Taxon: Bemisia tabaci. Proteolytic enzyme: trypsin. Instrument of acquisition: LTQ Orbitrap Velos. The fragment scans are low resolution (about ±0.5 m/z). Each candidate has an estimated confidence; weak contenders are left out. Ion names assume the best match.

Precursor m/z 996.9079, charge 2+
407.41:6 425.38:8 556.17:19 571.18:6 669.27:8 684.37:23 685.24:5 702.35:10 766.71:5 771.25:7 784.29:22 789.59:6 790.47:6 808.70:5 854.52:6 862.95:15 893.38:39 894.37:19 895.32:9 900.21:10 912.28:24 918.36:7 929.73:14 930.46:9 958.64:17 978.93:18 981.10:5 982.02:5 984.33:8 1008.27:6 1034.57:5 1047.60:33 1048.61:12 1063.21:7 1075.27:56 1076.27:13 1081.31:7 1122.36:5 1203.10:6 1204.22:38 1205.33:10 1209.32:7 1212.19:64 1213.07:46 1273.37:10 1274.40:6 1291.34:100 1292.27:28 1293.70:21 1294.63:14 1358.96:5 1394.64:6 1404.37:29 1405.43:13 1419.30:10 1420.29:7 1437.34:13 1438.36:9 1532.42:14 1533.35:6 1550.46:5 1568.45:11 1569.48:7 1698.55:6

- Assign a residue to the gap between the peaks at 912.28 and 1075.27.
  It works out to 162.99, which fits tyrosine (Y) (residue mass 163.06).

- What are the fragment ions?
  556.17 [y4], 571.18 [b5-H2O], 669.27 [y5], 702.35 [b6], 766.71 [y12++], 771.25 [b7-H2O], 784.29 [y6], 900.21 [b8-H2O], 912.28 [y7], 918.36 [b8], 1063.21 [b9-H2O], 1075.27 [y8], 1076.27 [y8 iso1], 1081.31 [b9], 1204.22 [y9], 1205.33 [y9 iso1], 1209.32 [b10], 1273.37 [y10-H2O], 1291.34 [y10], 1292.27 [y10 iso1], 1404.37 [y11], 1405.43 [y11 iso1], 1419.30 [b12-H2O], 1420.29 [b12-H2O iso1], 1437.34 [b12], 1438.36 [b12 iso1], 1532.42 [y12], 1533.35 [y12 iso1], 1550.46 [b13-H2O], 1568.45 [b13], 1569.48 [b13 iso1]

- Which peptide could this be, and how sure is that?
  EMAEQLSEYQDLMEC(mmts)K
Est. probability: 99%

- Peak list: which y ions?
  y4, y5, y6, y7, y8, y9, y10, y11 and y12.

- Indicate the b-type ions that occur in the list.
  b6, b8, b9, b10, b12 and b13.